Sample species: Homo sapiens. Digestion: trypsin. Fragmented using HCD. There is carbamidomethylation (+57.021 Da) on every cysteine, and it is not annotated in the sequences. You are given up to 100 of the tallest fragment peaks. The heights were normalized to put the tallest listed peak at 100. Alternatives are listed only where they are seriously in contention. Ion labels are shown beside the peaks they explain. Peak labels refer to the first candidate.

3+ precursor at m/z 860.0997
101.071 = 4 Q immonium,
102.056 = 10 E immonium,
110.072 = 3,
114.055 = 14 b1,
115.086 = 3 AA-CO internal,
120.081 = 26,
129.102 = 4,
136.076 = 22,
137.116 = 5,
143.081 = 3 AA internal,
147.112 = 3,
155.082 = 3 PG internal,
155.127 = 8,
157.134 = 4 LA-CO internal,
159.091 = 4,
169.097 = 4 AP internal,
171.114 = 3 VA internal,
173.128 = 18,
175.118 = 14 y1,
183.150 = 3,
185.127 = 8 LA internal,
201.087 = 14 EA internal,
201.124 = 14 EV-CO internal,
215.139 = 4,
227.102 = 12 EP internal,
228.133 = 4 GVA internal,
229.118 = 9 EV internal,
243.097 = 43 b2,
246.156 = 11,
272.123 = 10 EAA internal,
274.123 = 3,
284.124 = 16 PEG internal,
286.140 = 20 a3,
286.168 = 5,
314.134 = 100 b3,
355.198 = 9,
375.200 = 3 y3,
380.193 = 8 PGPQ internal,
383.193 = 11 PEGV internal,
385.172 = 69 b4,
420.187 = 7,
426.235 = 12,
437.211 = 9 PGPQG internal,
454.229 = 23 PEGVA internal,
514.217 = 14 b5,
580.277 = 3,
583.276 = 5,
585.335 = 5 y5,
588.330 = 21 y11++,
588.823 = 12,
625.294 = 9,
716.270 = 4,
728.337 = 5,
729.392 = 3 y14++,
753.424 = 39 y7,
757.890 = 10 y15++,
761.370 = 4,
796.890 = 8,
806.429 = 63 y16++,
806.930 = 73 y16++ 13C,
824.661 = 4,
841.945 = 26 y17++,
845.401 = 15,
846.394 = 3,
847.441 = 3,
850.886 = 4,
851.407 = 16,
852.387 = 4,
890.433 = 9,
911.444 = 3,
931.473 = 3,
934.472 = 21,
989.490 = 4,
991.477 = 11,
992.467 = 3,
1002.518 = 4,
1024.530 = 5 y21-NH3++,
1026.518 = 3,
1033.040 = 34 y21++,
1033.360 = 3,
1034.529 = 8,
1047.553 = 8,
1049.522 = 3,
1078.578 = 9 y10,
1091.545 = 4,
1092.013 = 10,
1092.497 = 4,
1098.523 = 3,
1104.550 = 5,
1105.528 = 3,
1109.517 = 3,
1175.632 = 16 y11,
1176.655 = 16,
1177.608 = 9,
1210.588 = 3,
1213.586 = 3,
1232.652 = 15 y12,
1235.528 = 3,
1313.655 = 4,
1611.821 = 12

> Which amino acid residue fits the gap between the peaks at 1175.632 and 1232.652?
The interval measures 57.020 and matches glycine (G), residue mass 57.021.

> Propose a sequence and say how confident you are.
[Acetyl]-AEAAEPEGVAPGPQGPPEVPAPLAER (firm, 99%)